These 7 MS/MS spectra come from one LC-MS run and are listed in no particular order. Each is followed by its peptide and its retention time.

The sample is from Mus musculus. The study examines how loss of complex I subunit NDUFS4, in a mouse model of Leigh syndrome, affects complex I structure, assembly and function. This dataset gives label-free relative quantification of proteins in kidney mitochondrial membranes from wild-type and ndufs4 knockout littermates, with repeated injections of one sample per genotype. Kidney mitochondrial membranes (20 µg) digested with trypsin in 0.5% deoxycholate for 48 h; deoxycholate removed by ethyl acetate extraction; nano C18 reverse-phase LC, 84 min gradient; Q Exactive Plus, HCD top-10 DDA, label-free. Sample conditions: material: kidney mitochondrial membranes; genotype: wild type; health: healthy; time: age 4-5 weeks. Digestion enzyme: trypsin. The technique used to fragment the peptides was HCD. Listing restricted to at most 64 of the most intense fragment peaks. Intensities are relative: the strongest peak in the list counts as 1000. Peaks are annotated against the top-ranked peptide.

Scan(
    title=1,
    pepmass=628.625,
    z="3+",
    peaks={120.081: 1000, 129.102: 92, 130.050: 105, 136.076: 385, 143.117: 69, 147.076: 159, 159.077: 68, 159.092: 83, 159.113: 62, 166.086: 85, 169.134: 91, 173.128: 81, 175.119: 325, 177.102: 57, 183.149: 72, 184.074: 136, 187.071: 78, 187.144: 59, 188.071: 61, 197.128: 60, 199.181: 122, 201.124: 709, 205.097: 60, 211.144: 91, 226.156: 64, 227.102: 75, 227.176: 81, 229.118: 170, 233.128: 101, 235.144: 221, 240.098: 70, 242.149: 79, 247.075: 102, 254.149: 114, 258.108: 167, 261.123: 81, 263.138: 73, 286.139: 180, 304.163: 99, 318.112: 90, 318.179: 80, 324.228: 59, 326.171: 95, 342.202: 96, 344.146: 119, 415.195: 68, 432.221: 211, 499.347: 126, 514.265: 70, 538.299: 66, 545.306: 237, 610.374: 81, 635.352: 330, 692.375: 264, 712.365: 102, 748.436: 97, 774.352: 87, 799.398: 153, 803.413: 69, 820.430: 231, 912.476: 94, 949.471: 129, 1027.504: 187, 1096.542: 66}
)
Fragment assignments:
immonium F: 120.081
y1: 175.119
internal DAA: 258.108
b3: 286.139
y2: 304.163
internal MDA: 318.112
y3-NH3: 415.195
y3: 432.221
y4: 545.306
y5: 692.375
y6-NH3: 803.413
y6: 820.430
y7: 949.471
y8: 1096.542
Peptide: DGIMDAANFEQFLQER
Estimated probability: 99%
Eluted at 64.1 min

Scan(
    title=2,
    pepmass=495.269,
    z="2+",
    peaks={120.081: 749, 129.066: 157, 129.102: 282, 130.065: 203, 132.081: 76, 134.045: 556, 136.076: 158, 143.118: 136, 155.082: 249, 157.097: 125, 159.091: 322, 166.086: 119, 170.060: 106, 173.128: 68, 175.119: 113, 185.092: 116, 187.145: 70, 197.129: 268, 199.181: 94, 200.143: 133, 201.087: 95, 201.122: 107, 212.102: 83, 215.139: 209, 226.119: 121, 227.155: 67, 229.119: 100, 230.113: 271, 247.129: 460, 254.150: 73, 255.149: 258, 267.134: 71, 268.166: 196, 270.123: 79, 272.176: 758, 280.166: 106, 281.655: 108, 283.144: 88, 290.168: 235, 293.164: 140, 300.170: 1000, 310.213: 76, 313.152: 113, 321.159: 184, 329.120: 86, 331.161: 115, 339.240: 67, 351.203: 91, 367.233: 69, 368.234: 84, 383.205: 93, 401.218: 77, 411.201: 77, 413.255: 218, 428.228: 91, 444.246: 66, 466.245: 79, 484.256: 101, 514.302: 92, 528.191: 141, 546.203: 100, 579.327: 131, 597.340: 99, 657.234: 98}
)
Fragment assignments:
y1: 134.045
immonium W: 159.091
y2-H2O: 229.119
y2: 247.129
a2: 272.176
b2: 300.170
internal TTQ-H2O: 313.152
internal TTQ: 331.161
b3: 413.255
internal ITTQ: 444.246
b4: 514.302
b5-H2O: 597.340
Peptide: WLITTQLD
Estimated probability: 98%
Eluted at 53.1 min

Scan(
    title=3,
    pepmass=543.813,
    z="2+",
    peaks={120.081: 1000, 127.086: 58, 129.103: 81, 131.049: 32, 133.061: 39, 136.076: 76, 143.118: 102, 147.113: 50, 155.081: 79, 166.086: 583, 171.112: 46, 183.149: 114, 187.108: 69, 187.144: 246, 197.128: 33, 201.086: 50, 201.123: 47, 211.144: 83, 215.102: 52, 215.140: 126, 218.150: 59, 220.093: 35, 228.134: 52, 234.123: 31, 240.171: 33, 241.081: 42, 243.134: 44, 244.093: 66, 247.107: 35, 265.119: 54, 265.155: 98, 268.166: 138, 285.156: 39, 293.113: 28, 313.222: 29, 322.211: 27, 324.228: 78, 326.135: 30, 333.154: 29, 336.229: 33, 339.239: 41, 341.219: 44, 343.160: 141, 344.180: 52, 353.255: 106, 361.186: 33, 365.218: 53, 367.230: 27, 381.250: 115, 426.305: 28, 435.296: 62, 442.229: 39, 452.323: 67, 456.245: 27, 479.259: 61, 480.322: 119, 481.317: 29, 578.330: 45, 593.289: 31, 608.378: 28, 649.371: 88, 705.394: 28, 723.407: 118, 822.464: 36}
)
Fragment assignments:
immonium F: 120.081
a2: 127.086
b2: 155.081
y1: 166.086
internal PL-CO: 183.149
internal DV-CO: 187.108
internal PL: 211.144
internal DV: 215.102
internal VQ: 228.134
a3: 240.171
internal QD: 244.093
y2: 265.155
b3: 268.166
internal PLL: 324.228
internal LVQ: 341.219
internal VQD: 343.160
a4: 353.255
b4: 381.250
internal VQDV: 442.229
a5: 452.323
internal LVQD: 456.245
b5: 480.322
b6: 608.378
b7-H2O: 705.394
b7: 723.407
b8: 822.464
Peptide: GPLLVQDVVF
Estimated probability: 99%
Eluted at 61.3 min

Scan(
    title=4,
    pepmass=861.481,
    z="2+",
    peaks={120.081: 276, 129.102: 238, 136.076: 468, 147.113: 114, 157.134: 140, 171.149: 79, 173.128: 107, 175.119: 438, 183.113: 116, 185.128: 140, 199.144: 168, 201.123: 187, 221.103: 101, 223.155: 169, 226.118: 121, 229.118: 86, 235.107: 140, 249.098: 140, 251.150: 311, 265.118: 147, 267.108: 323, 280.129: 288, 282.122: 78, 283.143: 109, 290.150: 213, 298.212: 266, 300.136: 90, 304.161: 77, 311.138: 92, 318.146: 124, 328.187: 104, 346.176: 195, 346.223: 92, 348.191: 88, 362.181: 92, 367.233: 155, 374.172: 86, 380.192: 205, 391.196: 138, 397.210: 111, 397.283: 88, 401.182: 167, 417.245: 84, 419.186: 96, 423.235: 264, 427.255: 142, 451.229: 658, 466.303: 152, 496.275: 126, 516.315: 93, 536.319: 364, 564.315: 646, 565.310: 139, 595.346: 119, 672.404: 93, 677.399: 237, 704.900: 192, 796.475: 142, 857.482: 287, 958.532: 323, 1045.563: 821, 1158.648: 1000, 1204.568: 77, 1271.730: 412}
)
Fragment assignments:
a2: 157.134
internal VV-CO: 171.149
internal LS-CO: 173.128
y1: 175.119
internal LS-H2O: 183.113
b2: 185.128
internal VV: 199.144
internal LS: 201.123
internal HL-CO: 223.155
internal EH-H2O: 249.098
internal HL: 251.150
internal EH: 267.108
y2: 304.161
internal LEH-H2O: 362.181
internal LEH: 380.192
y3: 417.245
a4: 423.235
b4: 451.229
y4: 516.315
a5: 536.319
b5: 564.315
y6: 672.404
b6: 677.399
y13 2+: 704.900
y8: 857.482
y9: 958.532
y10: 1045.563
y11: 1158.648
y12: 1271.730
Peptide: ALEHLLSTGQGVVLER
Estimated probability: 99%
Eluted at 40.4 min

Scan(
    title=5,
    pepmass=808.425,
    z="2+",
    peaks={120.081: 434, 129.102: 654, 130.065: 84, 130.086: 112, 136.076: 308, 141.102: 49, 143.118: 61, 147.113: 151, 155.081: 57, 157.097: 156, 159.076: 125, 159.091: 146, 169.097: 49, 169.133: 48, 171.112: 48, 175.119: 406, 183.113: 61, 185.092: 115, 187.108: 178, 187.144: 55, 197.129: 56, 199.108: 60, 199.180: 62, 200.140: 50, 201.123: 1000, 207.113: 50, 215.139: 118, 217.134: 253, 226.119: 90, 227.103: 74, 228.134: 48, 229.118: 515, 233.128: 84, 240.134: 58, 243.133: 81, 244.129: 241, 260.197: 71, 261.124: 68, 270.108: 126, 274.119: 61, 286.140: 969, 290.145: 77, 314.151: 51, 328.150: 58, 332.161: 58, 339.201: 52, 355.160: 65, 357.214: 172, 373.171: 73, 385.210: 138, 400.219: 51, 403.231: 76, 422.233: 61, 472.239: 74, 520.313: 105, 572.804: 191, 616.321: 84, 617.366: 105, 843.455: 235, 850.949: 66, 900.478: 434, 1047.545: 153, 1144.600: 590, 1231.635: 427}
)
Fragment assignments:
immonium F: 120.081
internal GV-CO: 129.102
internal IG-CO: 143.118
internal GP: 155.081
internal GV: 157.097
internal VS-H2O: 169.097
internal IG: 171.112
y1: 175.119
internal SP: 185.092
internal VS: 187.108
internal TI-CO: 187.144
internal TI-H2O: 197.129
internal PE-CO: 199.108
a2: 201.123
internal TI: 215.139
internal GVS-H2O: 226.119
internal PE: 227.103
b2: 229.118
internal GVS: 244.129
b3: 286.140
y2: 290.145
internal SPF-H2O: 314.151
internal PET: 328.150
internal SPF: 332.161
a4: 357.214
b4: 385.210
y3: 403.231
y7 2+: 422.233
b5: 472.239
y10 2+: 572.804
y11 2+: 616.321
y5: 617.366
y7: 843.455
y8: 900.478
y9: 1047.545
y10: 1144.600
y11: 1231.635
Peptide: DIGVSPFGPETIIDR
Estimated probability: 90%
Eluted at 52.8 min

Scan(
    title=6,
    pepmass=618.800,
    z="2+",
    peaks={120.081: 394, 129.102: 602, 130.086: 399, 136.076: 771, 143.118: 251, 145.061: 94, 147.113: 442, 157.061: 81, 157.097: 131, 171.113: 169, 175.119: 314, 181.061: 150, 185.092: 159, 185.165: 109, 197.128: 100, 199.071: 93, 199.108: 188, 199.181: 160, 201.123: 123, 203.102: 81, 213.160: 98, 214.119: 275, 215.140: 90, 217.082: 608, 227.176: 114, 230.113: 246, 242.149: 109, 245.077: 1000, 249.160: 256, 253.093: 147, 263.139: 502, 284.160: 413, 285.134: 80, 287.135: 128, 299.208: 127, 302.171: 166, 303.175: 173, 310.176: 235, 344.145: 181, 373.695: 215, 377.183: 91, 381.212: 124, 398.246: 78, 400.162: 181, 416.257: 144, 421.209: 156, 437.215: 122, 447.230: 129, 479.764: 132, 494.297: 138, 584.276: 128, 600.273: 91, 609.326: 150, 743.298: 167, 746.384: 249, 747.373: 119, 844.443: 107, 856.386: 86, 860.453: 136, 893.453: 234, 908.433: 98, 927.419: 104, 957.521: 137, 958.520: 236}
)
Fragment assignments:
immonium F: 120.081
y1-H2O: 129.102
y1-NH3: 130.086
immonium Y: 136.076
y1: 147.113
a2: 217.082
b2: 245.077
internal HD: 253.093
internal FH: 285.134
y2: 310.176
b3: 344.145
y6 2+: 373.695
y3: 381.212
internal FHD: 400.162
internal HDIA: 437.215
y7 2+: 447.230
y4: 494.297
y5: 609.326
b6: 743.298
y6: 746.384
b7: 856.386
y7: 893.453
b8: 927.419
Peptide: DEVFHDIAYK
Estimated probability: 99%
Eluted at 31.8 min

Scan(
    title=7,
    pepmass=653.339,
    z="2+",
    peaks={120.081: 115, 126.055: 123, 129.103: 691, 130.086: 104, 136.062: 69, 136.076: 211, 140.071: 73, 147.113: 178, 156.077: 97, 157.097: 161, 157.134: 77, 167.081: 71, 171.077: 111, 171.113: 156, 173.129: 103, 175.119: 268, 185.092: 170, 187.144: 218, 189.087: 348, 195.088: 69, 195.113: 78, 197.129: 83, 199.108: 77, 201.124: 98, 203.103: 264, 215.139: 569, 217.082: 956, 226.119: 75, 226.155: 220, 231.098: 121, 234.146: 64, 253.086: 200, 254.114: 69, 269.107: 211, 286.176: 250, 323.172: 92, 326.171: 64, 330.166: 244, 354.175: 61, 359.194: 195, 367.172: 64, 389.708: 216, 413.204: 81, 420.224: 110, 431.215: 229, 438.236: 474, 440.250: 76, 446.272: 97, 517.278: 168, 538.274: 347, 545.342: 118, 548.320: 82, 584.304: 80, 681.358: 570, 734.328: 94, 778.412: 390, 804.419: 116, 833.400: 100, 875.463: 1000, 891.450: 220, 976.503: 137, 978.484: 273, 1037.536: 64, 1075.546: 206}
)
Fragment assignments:
a2: 189.087
b2: 217.082
internal PPQ: 323.172
b3: 330.166
y3: 359.194
y7 2+: 389.708
b4-H2O: 413.204
internal PPPQ: 420.224
b4: 431.215
y8 2+: 438.236
internal PPPPQ: 517.278
internal PPQPK: 548.320
y5: 584.304
y6: 681.358
y7: 778.412
y8: 875.463
y9: 976.503
Peptide: SEITPPPPQPKD
Estimated probability: 99%
Eluted at 21.5 min